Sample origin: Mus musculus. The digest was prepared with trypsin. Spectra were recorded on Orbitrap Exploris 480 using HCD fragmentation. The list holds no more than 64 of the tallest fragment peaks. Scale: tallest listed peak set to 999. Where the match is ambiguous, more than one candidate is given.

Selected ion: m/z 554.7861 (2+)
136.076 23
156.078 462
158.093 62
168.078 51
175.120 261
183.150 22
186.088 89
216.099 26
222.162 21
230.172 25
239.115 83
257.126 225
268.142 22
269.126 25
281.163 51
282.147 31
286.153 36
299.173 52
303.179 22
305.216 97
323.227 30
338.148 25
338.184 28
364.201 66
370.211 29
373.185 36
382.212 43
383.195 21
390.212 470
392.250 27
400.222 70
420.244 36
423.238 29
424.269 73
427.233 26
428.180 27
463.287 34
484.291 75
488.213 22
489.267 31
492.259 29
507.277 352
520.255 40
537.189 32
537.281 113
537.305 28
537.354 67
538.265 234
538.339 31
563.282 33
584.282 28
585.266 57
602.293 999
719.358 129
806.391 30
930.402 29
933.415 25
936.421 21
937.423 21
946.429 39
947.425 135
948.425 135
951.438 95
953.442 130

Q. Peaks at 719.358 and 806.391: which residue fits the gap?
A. Between the peaks lies a gap of 87.033, matching serine (S), for which the residue mass is 87.032.

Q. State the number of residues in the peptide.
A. The peptide has 7 residues.

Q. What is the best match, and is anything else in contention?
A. (tmtpro)-SDPDSQR
Confidence in the match: highly likely

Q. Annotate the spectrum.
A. {"y1": 175.12, "y2": 303.18, "y3": 390.21, "y5": 602.29, "b1": 392.25, "b2": 507.28, "b4": 719.36, "b5": 806.39, "y1-NH3": 158.09, "y2-NH3": 286.15, "y3-NH3": 373.19, "y4-NH3": 488.21, "y5-H2O": 584.28, "y5-NH3": 585.27, "b2-H2O": 489.27, "int SQ": 216.10, "int PDSQ": 428.18, "intact tag": 305.22}

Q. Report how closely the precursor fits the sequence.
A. The theoretical m/z is 554.7813, which gives an error of +8.6 ppm.

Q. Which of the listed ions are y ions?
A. y1, y2, y3 and y5.